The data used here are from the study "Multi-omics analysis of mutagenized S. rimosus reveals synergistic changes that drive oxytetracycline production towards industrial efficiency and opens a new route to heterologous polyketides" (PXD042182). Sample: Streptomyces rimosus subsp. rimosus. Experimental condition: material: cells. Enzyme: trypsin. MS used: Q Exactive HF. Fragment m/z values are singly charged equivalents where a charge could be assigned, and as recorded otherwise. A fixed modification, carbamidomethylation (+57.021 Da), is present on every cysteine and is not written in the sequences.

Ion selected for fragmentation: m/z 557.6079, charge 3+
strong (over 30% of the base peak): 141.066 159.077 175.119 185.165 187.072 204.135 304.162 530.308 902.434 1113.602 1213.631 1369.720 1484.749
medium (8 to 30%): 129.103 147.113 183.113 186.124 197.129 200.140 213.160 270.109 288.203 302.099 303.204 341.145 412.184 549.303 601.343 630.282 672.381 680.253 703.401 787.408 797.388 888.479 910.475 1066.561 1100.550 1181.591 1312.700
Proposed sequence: GEDGVINVTRPNDER
Probability correct: 99%
Modified residues: none | Monoisotopic mass: 1669.8020 Da | Intensity explained: 46% | Bond coverage: 8 of 14 | Precursor neutral mass: 1669.802 Da | Stretches of unproven order: G1-E2, N7-R10, P11-D13
Peak assignments:
175.119,y(1)
304.162,y(2)
630.282,y(5)
1100.550,y(9)
1213.631,y(10)
1312.700,y(11)
1369.720,y(12)
1484.749,y(13)
187.072,b(2)
302.099,b(3)
159.077,a(2)
185.165,int VI-CO
213.160,int VI